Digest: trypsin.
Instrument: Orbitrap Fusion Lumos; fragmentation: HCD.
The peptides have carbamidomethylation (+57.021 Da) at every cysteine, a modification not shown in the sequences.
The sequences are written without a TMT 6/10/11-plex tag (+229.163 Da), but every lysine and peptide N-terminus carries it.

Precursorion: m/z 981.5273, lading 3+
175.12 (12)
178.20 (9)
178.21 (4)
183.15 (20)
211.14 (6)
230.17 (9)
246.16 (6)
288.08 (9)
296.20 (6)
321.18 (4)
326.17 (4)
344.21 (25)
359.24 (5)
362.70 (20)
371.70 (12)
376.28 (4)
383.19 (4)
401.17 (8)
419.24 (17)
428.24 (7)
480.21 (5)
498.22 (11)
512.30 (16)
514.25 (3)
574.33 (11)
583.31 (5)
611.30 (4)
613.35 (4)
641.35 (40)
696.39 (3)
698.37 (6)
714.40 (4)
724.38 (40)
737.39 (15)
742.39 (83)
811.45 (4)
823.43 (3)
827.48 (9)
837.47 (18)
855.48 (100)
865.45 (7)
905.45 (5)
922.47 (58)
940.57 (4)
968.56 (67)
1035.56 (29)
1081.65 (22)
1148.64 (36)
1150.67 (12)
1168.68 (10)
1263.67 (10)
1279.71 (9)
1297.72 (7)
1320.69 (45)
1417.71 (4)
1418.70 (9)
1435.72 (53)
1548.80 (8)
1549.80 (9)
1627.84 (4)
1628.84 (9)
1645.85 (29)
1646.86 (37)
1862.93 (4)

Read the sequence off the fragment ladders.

Neutral precursor mass: 2941.560 Da, from m/z 981.5273 at charge 3+.

y series read C-terminus first; origin at water plus a proton (19.018):
y1 175.12: +156.10 = R
y2 246.16: +71.04 = A
y3 359.24: +113.08 = L/I
y5 574.33: +215.09 = possibly N + T, or Q + S
y6 737.39: +163.06 = Y
y7 865.45: +128.06 = Q
y8 922.47: +57.02 = G
y9 1035.56: +113.09 = L/I
y10 1148.64: +113.08 = L/I
y11 1263.67: +115.03 = D
y12 1320.69: +57.02 = G
y13 1435.72: +115.03 = a mass that would fit D
y14 1548.80: +113.08 = L/I
y15 1645.85: +97.05 = P
From the last y ion to the whole peptide (MH+): 1296.72 = residues not identified by this step

b series, N-terminal residue first, counted from a proton (1.007):
b1 344.21: +343.20 = N with the terminal +229.16
b3 512.30: +168.09 = possibly A + P
b4 641.35: +129.05 = E
b5 742.39: +101.04 = T
b6 855.48: +113.09 = L/I
b7 968.56: +113.08 = L/I
b8 1081.65: +113.09 = L/I
b9 1168.68: +87.03 = S
b10 1297.72: +129.04 = E

Sequence with mass gaps: N[168.09]ETLLLSEPL[115.03]GDLLGQY[215.09]LAR. I and L are not distinguished.

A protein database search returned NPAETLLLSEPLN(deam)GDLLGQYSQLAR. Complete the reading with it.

Gap 168.09 -> PA (168.090)
Gap 115.03 -> N(deam) (115.027)
Gap 215.09 -> SQ (215.091)
Calculated mass 2941.560 Da; observed 2941.560 Da.

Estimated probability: 0.99
Marked peaks: [(855.48, "b6"), (742.39, "b5"), (968.56, "b7"), (922.47, "y8"), (1435.72, "y13"), (1320.69, "y12"), (641.35, "b4"), (724.38, "b5-H2O"), (1646.86, "y15+i"), (1148.64, "y10"), (1645.85, "y15"), (1035.56, "y9"), (344.21, "b1"), (1081.65, "b8"), (183.15, "internal-PL-CO"), (837.47, "b6-H2O"), (512.30, "b3"), (737.39, "y6"), (1150.67, "b9-H2O"), (175.12, "y1"), (498.22, "internal-PLN(deam)GD"), (574.33, "y5"), (1263.67, "y11"), (1168.68, "b9"), (1418.70, "y13-NH3"), (230.17, "tag ion"), (1279.71, "b10-H2O"), (827.48, "a6"), (1549.80, "y14+i"), (288.08, "internal-N(deam)GD"), (1548.80, "y14"), (401.17, "internal-LN(deam)GD"), (865.45, "y7"), (1297.72, "b10"), (246.16, "y2"), (211.14, "internal-PL"), (359.24, "y3"), (905.45, "y8-NH3"), (940.57, "a7"), (613.35, "a4"), (1417.71, "y13-H2O"), (326.17, "internal-PLN(deam)"), (383.19, "internal-PLN(deam)G"), (611.30, "internal-PLN(deam)GDL"), (1627.84, "y15-H2O"), (714.40, "a5"), (823.43, "y15²⁺")]